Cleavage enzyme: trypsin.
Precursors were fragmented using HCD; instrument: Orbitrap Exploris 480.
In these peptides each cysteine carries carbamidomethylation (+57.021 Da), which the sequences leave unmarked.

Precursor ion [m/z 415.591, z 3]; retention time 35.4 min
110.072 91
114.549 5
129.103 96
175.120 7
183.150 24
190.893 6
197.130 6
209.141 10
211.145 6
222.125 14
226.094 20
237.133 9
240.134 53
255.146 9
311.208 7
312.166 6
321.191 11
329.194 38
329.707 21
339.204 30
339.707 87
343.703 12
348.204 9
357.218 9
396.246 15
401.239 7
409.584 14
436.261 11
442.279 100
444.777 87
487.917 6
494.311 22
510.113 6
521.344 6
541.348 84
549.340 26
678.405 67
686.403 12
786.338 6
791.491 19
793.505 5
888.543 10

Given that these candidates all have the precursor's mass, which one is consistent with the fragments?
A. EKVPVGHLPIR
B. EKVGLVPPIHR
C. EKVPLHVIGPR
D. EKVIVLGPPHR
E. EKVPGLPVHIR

C, sequence EKVPLHVIGPR. Compare the matched b and y ions: 7 for A, 5 for B, 12 for C, 5 for D and 7 for E.

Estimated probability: 0.99
Fragment matches: [(110.072, "imm. H"), (175.120, "y1"), (183.150, "int. PL-CO"), (197.130, "int. VP"), (211.145, "int. PL"), (240.134, "b2-H2O"), (255.146, "y2-NH3"), (312.166, "y3-NH3"), (329.194, "y3"), (339.204, "b3-H2O"), (339.707, "y6++"), (343.703, "b6-H2O++"), (348.204, "int. PLH"), (357.218, "b3"), (396.246, "y7++"), (409.584, "precursor-H2O+++"), (436.261, "b4-H2O"), (442.279, "y4"), (444.777, "y8++"), (494.311, "y9++"), (541.348, "y5"), (549.340, "b5-H2O"), (678.405, "y6"), (686.403, "b6-H2O"), (791.491, "y7"), (888.543, "y8")]